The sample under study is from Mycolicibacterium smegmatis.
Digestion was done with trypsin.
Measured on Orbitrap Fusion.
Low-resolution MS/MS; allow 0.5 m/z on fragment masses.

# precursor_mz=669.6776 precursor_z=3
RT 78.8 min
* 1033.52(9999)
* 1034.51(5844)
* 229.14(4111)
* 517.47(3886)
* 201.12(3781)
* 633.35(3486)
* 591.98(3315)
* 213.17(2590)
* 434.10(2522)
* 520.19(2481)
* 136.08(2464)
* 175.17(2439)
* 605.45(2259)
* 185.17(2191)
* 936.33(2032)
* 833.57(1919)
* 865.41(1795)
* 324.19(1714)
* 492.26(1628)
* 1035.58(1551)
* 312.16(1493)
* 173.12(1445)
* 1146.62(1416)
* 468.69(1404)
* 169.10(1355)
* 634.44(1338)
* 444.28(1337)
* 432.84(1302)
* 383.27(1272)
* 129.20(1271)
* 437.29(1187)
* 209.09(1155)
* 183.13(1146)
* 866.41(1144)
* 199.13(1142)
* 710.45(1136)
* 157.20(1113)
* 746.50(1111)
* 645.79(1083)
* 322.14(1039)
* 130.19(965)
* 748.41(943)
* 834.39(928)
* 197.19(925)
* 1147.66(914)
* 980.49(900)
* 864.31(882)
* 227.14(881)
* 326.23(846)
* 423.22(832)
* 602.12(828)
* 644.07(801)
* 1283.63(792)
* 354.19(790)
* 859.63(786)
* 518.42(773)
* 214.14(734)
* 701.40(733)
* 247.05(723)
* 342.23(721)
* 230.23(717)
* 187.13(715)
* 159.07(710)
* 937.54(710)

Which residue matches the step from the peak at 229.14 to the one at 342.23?
The spacing comes out at 113.09. That corresponds to leucine or isoleucine (L/I), residue mass 113.08.

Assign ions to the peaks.
m/z 175.17: y1+ +R
m/z 434.10: y4+ +GSD
m/z 710.45: y6+ +YI
m/z 936.33: y8+ +PE
m/z 468.69: y8++
m/z 1033.52: y9+ +P
m/z 517.47: y9++
m/z 1146.62: y10+ +L
m/z 1283.63: y11+ +H
m/z 833.57: y15++
m/z 229.14: b2+ +ID
m/z 342.23: b3+ +L
m/z 859.63: b16++
m/z 157.20: y1-H2O+
m/z 633.35: y11-H2O++
m/z 324.19: b3-H2O+
m/z 201.12: a2+
m/z 136.08: imm. Y
m/z 1034.51: y9+ 13C
m/z 1147.66: y10+ 13C

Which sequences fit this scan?
  IDLPVDAHLPPEYIGSDR, 99%

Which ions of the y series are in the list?
y1, y4, y6, y8, y9, y10, y11 and y15.